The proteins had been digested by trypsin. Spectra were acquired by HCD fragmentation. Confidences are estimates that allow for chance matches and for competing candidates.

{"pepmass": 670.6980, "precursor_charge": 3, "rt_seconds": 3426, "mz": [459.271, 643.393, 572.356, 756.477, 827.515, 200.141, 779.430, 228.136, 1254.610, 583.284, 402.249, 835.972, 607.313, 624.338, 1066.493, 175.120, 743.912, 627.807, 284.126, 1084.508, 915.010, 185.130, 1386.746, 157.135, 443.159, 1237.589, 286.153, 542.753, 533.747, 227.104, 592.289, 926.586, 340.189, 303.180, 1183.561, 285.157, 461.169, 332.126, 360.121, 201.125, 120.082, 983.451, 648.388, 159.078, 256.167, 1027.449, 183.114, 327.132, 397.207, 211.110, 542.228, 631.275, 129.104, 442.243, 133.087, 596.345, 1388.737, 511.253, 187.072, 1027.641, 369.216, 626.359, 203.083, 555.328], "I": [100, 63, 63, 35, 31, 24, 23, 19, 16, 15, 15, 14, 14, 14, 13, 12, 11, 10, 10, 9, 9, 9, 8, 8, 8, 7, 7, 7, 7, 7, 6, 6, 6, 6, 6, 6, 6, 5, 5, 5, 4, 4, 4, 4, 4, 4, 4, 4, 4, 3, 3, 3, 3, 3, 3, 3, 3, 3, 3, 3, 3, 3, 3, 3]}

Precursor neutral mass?
That works out to 2009.072 Da: (m/z − 1.00728) × 3.

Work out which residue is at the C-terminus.
R, arginine.

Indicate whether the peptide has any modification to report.
Yes. What should be reported: carbamylation on the N-terminus and deamidation on N1.

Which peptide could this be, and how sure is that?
{"[Carbamyl]-N[Deamidated]LGPELWETVALALGVQR": 0.99}

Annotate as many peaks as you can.
y1 (175.12), y2 (303.18), y3 (402.25), y4 (459.27), y5 (572.36), y6 (643.39), y7 (756.48), y8 (827.52), y9 (926.59), y10 (1027.64), b8 (983.45), b9 (1084.51), b10 (1183.56), b11 (1254.61), y2-NH3 (286.15), y4-NH3 (442.24), y5-NH3 (555.33), b9-H2O (1066.49), b11-NH3 (1237.59), internal AL-CO (157.14), internal TV-H2O (183.11), internal AL (185.13), internal VQ-CO (200.14), internal TV (201.13), internal PE (227.10), internal VQ (228.14), internal ALA (256.17), internal GPE (284.13), internal GVQ (285.16), internal PEL (340.19)

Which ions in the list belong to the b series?
b8, b9, b10 and b11.

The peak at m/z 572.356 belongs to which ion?
Assignment for m/z 572.356: y5, i.e. the last 5 residues (LGVQR), charge 1+.

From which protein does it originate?
tRNA wybutosine-synthesizing protein 2 homolog (TRMT12, Q53H54), residues 155 to 172.

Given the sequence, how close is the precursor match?
The computed m/z is 670.6933; the error is therefore +6.9 ppm.